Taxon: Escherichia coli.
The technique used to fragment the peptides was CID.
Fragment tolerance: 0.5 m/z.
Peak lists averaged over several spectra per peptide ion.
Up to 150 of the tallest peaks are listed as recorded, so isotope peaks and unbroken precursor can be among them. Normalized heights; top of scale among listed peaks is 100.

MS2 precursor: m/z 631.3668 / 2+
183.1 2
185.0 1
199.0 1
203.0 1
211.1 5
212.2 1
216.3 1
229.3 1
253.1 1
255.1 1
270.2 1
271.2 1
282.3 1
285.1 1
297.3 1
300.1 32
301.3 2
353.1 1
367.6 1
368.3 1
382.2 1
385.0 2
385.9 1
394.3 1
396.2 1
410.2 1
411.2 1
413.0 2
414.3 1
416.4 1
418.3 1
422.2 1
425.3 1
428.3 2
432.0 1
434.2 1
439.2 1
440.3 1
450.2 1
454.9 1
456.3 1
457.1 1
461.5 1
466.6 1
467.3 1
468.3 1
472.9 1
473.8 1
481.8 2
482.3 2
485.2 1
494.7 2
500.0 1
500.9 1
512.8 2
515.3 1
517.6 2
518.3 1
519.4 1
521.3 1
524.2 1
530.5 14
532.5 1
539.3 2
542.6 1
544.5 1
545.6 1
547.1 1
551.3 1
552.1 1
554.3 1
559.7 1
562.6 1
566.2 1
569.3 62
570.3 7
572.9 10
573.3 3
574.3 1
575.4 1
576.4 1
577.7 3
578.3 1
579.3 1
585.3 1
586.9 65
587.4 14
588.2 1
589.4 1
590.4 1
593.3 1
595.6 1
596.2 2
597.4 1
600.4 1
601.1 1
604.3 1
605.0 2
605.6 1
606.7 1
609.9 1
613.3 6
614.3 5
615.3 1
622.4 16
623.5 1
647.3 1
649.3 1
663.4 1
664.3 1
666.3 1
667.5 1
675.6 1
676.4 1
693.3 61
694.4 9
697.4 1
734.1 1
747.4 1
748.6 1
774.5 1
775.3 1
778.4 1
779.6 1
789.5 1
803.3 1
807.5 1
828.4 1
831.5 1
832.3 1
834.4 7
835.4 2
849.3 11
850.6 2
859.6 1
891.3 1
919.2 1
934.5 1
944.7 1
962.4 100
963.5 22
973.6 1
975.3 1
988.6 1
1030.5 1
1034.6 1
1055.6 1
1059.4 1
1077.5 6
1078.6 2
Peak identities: 428.3 = y4, 596.2 = y6 +PA, 693.3 = y7 +P, 849.3 = y8 +R, 962.4 = y9 +I, 1077.5 = y10 +D, 539.3 = y10 2+, 569.3 = b5, 834.4 = b8 +PPA, 300.1 = y3 or b3, 530.5 = b10 2+ or y10-H2O 2+, 586.9 = b11 2+ or y11-H2O 2+, 622.4 = p-H2O 2+, 570.3 = b5 isotope, 694.4 = y7 isotope, 835.4 = b8 isotope, 963.5 = y9 isotope, 1078.6 = y10 isotope
Likeliest peptide: ALDIRPPAQPLA
Estimated confidence: confident, 99%
Calculated monoisotopic mass: 1260.7190 Da
Protein: Outer membrane protein assembly factor BamC (bamC, P0A903)
Position in protein: 79-90
Stretches of unproven order: A1-L2, P7-A8, Q9-A12